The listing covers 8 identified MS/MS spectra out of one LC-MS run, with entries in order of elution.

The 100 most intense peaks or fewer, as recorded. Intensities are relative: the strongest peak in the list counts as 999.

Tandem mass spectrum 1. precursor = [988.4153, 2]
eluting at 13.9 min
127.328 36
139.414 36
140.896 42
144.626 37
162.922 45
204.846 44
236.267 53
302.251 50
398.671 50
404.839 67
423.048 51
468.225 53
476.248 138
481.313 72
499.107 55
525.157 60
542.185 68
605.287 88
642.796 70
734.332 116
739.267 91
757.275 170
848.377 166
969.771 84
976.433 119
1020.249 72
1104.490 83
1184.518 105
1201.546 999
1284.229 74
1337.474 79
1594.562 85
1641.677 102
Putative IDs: {"ENSNDNTPQQNEETNNK": 0.90}
Modified residues: none | Calculated mass: 1974.8151 Da | Precursor error: +0.5 ppm | Matched intensity: 61% | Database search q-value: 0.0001 | Precursor neutral mass: 1974.816 Da | Residues the ladder does not order: E1-T7, T14-K17
Matched peaks:
476.248  y4+
542.185  b5-H2O+
605.287  y5+
642.796  y11-H2O++
734.332  y6+
757.275  b7-H2O+
848.377  y7+
976.433  y8+
1104.490  y9+
1184.518  y10-NH3+
1201.546  y10+

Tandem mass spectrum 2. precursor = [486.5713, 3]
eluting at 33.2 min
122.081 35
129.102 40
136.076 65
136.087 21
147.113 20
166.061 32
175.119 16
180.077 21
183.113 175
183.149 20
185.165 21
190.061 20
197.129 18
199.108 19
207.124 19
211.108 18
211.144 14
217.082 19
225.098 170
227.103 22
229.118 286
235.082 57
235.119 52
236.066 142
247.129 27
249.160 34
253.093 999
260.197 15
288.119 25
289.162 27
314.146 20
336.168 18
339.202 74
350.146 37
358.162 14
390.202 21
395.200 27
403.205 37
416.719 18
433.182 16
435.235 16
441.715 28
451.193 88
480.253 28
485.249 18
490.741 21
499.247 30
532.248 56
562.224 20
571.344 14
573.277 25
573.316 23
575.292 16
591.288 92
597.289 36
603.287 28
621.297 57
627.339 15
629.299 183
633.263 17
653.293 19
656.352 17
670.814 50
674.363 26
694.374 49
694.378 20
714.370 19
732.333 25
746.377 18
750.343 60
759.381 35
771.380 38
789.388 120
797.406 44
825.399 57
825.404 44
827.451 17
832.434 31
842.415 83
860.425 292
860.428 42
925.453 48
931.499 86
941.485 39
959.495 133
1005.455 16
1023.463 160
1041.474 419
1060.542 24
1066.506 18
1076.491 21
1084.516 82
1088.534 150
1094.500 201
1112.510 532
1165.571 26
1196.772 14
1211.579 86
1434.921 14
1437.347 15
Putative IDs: {"DHPLQPHTDAVEV": 0.99}
Modified residues: none | Calculated mass: 1456.6947 Da | Precursor error: -1.8 ppm | Matched intensity: 56% | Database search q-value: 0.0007 | Precursor neutral mass: 1456.692 Da | Residues the ladder does not order: D1-H2, L4-Q5, P6-H7, T8-D9
Matched peaks:
183.149  PL-CO internal
207.124  HP-CO internal
211.144  PL internal
217.082  TD internal
225.098  a2+
229.118  y2-H2O+
235.082  b2-H2O+
235.119  HP internal
247.129  y2+
253.093  b2+
288.119  TDA internal
336.168  PHT internal
339.202  PLQ internal
350.146  b3+
451.193  PHTD internal
573.277  b5-H2O+
573.316  PLQPH internal
591.288  b5+
597.289  b11-H2O++
621.297  PHTDAV internal
670.814  b12++
674.363  PLQPHT internal
797.406  a7+
825.399  b7+
1023.463  b9-H2O+
1041.474  b9+
1084.516  a10+
1094.500  b10-H2O+
1112.510  b10+
1211.579  b11+
Probably mixed in: IKVEELDPENNR [z=3] - y1+ 175.119, y2+ 289.162, y3+ 403.205, y4+ 532.248, y5+ 629.299, b7+ 827.451

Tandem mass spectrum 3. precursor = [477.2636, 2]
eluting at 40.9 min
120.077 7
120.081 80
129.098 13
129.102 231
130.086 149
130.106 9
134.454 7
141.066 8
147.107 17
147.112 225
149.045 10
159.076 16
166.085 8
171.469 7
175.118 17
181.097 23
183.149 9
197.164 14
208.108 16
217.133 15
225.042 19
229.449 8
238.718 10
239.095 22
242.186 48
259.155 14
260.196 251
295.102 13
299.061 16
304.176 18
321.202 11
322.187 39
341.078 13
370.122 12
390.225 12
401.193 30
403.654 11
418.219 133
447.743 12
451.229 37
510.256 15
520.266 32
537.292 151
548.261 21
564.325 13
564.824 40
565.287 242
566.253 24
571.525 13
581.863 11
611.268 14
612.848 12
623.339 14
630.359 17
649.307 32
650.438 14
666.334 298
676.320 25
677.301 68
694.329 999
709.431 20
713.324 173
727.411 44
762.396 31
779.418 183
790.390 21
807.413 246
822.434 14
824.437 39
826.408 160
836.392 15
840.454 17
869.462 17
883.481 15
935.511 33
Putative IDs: {"RFNFELK": 0.98}
Modified residues: none | Calculated mass: 952.5131 Da | Precursor error: -0.4 ppm | Matched intensity: 72% | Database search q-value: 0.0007 | Precursor neutral mass: 952.513 Da | Residues the ladder does not order: R1-F2
Matched peaks:
120.081  immonium F
129.102  y1-H2O+
130.086  y1-NH3+
130.106  y1-H2O+ isotope
147.112  y1+
260.196  y2+
304.176  b2+
390.225  a3+
401.193  b3-NH3+
418.219  b3+
537.292  a4+
548.261  b4-NH3+
565.287  b4+
666.334  a5+
676.320  b5-H2O+
677.301  b5-NH3+
694.329  b5+
779.418  a6+
790.390  b6-NH3+
807.413  b6+
Probably mixed in: KLFDEFR [z=2] - y1+ 175.118, b2+ 242.186, y2+ 322.187, y3+ 451.229, y4+ 566.253, y5+ 713.324, y6+ 826.408

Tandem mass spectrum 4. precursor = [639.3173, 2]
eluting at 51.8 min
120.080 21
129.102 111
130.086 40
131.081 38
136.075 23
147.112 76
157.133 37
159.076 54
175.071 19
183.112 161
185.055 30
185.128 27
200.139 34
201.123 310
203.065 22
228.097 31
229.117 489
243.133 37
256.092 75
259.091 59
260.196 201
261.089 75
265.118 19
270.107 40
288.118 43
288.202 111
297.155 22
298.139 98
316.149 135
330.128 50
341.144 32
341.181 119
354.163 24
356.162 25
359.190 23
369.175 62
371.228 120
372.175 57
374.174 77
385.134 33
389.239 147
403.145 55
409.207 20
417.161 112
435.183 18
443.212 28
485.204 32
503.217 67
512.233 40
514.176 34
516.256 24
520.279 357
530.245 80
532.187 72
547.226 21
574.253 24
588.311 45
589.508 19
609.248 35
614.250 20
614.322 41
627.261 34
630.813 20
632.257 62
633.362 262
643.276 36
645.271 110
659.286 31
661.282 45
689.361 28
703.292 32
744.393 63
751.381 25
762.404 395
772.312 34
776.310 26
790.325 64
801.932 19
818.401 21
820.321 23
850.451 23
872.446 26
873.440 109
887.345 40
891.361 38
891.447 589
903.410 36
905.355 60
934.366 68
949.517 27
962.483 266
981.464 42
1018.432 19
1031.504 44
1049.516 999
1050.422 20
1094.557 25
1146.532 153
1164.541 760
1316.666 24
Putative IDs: {"IDSAEEIMELK": 0.99}
Modified residues: none | Calculated mass: 1276.6221 Da | Precursor error: -1.6 ppm | Matched intensity: 76% | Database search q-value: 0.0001 | Precursor neutral mass: 1276.620 Da | Residues the ladder does not order: none
Matched peaks:
129.102  y1-H2O+
130.086  y1-NH3+
131.081  SA-CO internal
147.112  y1+
159.076  SA internal
175.071  DS-CO internal
185.055  DS-H2O internal
201.123  a2+
203.065  DS internal
229.117  b2+
243.133  EI internal
259.091  EE internal
260.196  y2+
261.089  ME internal
270.107  SAE-H2O internal
288.118  SAE internal
298.139  b3-H2O+
316.149  b3+
330.128  AEE internal
354.163  EEI-H2O internal
356.162  EIM-H2O internal
369.175  b4-H2O+
371.228  y3-H2O+
372.175  EEI internal
374.174  EIM internal
389.239  y3+
403.145  DSAE internal
417.161  SAEE internal
443.212  AEEI internal
503.217  EEIM internal
516.256  y9-H2O++
520.279  y4+
627.261  b6-H2O+
633.362  y5+
645.271  b6+
744.393  y6-H2O+
762.404  y6+
873.440  y7-H2O+
891.447  y7+
962.483  y8+
1018.432  b9+
1031.504  y9-H2O+
1049.516  y9+
1146.532  y10-H2O+
1164.541  y10+

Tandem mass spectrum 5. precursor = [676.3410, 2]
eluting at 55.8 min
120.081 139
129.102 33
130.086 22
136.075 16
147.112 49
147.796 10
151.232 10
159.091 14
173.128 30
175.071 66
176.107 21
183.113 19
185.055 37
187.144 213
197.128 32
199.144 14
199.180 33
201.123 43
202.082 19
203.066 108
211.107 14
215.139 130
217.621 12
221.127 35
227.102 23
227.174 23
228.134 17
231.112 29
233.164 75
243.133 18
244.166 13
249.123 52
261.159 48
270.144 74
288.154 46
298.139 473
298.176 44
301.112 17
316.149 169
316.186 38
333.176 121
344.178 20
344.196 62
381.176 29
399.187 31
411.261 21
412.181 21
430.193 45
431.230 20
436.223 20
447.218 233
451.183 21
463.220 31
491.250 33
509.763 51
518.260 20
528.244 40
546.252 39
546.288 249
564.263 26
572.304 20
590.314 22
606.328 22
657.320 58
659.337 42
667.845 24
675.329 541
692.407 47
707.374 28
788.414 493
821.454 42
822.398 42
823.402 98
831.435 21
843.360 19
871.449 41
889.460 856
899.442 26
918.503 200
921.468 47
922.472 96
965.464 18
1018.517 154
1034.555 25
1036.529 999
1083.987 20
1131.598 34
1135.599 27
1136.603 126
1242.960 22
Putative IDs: {"DSIFTIEVNGEK": 0.99}
Modified residues: none | Calculated mass: 1350.6667 Da | Precursor error: +0.5 ppm | Matched intensity: 71% | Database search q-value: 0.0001 | Precursor neutral mass: 1350.667 Da | Residues the ladder does not order: D1-S2, I6-E7, G10-E11
Matched peaks:
120.081  immonium F
129.102  y1-H2O+
130.086  y1-NH3+
147.112  y1+
173.128  SI-CO internal
175.071  a2+
183.113  SI-H2O internal
185.055  b2-H2O+
187.144  TI-CO internal
197.128  TI-H2O internal
201.123  SI internal
203.066  b2+
215.139  TI internal
221.127  FT-CO internal
231.112  FT-H2O internal
233.164  IF-CO internal
243.133  IE internal
249.123  FT internal
261.159  IF internal
288.154  a3+
298.139  b3-H2O+
301.112  NGE internal
316.149  b3+
333.176  y3+
344.178  TIE internal
430.193  y4-NH3+
447.218  y4+
463.220  b4+
491.250  FTIE internal
509.763  y9-H2O++
546.252  b5-H2O+
546.288  y5+
564.263  b5+
657.320  y6-H2O+
659.337  b6-H2O+
788.414  y7+
871.449  y8-H2O+
889.460  y8+
1018.517  y9-H2O+
1036.529  y9+
1131.598  y10-H2O+

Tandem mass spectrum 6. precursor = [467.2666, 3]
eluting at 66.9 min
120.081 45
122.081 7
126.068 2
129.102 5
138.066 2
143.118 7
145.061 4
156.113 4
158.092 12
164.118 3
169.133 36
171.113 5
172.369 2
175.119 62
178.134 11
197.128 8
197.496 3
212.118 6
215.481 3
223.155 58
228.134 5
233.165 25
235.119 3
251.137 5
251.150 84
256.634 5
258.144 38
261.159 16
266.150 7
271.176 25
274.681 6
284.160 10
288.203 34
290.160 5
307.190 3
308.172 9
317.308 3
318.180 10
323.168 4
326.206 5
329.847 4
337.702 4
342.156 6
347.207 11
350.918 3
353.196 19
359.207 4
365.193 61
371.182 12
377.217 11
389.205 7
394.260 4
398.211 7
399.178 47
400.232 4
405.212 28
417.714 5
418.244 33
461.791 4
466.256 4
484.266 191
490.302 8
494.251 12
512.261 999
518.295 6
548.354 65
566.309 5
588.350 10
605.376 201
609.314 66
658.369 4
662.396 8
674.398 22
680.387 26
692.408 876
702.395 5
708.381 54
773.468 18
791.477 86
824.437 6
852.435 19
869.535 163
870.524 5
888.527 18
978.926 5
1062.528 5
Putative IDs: {"HIGGFPVSGLFLR": 0.99}
Modified residues: none | Calculated mass: 1398.7772 Da | Precursor error: +0.5 ppm | Matched intensity: 89% | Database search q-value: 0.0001 | Precursor neutral mass: 1398.778 Da | Residues the ladder does not order: H1-I2, L10-F11
Matched peaks:
120.081  immonium F
143.118  IG-CO internal
145.061  SG internal
158.092  y1-NH3+
169.133  PV-CO internal
171.113  IG internal
175.119  y1+
197.128  PV internal
223.155  a2+
228.134  IGG internal
233.165  LF-CO internal
251.150  b2+
256.634  b5++
258.144  SGL internal
261.159  LF internal
266.150  PVS-H2O internal
271.176  y2-NH3+
274.681  y4++
284.160  PVS internal
288.203  y2+
290.160  b3-H2O+
308.172  b3+
318.180  GLF internal
337.702  y6-H2O++
365.193  b4+
389.205  b8-H2O++
398.211  b8++
405.212  SGLF internal
417.714  b9-H2O++
418.244  y3-NH3+
484.266  a5+
494.251  b5-H2O+
512.261  b5+
548.354  y4+
588.350  y5-NH3+
605.376  y5+
609.314  b6+
674.398  y6-H2O+
680.387  a7+
692.408  y6+
708.381  b7+
773.468  y7-H2O+
791.477  y7+
824.437  a9+
852.435  b9+
870.524  y8-H2O+
888.527  y8+

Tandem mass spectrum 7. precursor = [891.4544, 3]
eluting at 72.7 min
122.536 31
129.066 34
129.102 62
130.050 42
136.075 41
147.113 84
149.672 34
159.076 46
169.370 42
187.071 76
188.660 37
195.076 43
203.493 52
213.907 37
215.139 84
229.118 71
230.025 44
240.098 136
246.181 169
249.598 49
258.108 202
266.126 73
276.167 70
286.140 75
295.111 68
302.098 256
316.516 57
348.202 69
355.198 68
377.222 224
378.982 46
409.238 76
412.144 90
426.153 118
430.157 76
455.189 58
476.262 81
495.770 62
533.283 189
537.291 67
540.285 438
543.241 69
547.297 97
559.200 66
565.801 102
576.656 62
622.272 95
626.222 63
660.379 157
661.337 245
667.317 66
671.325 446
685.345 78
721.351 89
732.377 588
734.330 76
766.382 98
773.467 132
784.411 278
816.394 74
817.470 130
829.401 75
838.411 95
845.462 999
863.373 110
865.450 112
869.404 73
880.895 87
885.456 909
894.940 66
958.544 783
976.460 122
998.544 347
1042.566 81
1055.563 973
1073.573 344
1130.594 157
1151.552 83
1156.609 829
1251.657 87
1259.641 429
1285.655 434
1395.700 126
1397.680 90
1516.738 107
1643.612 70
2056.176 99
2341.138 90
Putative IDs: {"GGAPIHQAIIDGEQETGITIMYMVK": 0.99}
Modified residues: none | Calculated mass: 2671.3350 Da | Precursor error: +2.4 ppm | Matched intensity: 79% | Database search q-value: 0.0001 | Precursor neutral mass: 2671.341 Da | Residues the ladder does not order: G1-H6
Matched peaks:
129.066  GA internal
129.102  y1-H2O+
136.075  immonium Y
147.113  y1+
159.076  TG internal
187.071  GE internal
215.139  IT internal
229.118  ID internal
240.098  EQ-H2O internal
246.181  y2+
258.108  EQ internal
266.126  HQ internal
286.140  IDG internal
295.111  MY internal
302.098  DGE internal
348.202  PIH internal
377.222  y3+
426.153  MYM internal
430.157  DGEQ internal
476.262  PIHQ internal
533.283  b6+
537.291  b11++
540.285  y4+
547.297  PIHQA internal
565.801  b12++
660.379  PIHQAI internal
661.337  b7+
671.325  y5+
685.345  b14-H2O++
732.377  b8+
784.411  y6+
817.470  a9+
829.401  b17-NH3++
845.462  b9+
885.456  y7+
958.544  b10+
998.544  y8+
1055.563  y9+
1073.573  b11+
1130.594  b12+
1156.609  y10+
1259.641  b13+
1285.655  y11+
1395.700  y12-H2O+
1516.738  b15+

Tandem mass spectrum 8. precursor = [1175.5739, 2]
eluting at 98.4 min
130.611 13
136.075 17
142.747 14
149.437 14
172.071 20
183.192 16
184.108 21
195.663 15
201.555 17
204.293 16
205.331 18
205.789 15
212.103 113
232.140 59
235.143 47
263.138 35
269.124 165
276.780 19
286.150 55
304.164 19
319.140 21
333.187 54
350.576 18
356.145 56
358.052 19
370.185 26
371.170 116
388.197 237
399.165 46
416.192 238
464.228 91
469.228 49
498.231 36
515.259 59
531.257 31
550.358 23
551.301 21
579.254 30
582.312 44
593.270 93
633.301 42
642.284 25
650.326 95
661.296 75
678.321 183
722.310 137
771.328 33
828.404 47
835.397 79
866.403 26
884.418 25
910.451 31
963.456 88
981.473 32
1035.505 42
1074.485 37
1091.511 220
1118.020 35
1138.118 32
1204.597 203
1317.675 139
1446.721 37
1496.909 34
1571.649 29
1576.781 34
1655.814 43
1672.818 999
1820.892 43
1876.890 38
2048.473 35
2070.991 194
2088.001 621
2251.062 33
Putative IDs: {"VYPNGFPEELIQQIEEMTGR": 0.99}
Modified residues: none | Calculated mass: 2349.1311 Da | Precursor error: +0.9 ppm | Matched intensity: 77% | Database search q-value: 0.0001 | Precursor neutral mass: 2349.133 Da | Residues the ladder does not order: P3-N4, P7-E8, G19-R20
Matched peaks:
136.075  immonium Y
172.071  NG internal
184.108  PN-CO internal
212.103  PN internal
232.140  y2+
235.143  a2+
263.138  b2+
269.124  PNG internal
319.140  NGF internal
333.187  y3+
356.145  PEE internal
416.192  PNGF internal
464.228  y4+
469.228  PEEL internal
531.257  b5+
582.312  PEELI internal
593.270  y5+
642.284  PNGFPE internal
650.326  a6+
661.296  b6-NH3+
678.321  b6+
722.310  y6+
828.404  y14-NH3++
835.397  y7+
910.451  y15++
963.456  y8+
1035.505  y18-H2O++
1074.485  y9-NH3+
1091.511  y9+
1204.597  y10+
1317.675  y11+
1446.721  y12+
1672.818  y14+
1876.890  y16+
2070.991  y18-NH3+
2088.001  y18+
2251.062  y19+

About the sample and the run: The material is from Staphylococcus aureus. The study asks how host-mediated stress (acidic pH, neutrophils, murine abscesses) and antibiotic treatment promote antibiotic-tolerant persisters in Staphylococcus aureus. Proteomics of insoluble protein fractions was used to link protein aggregation with dormancy and regrowth. The protease here was trypsin. Data acquired on Q Exactive.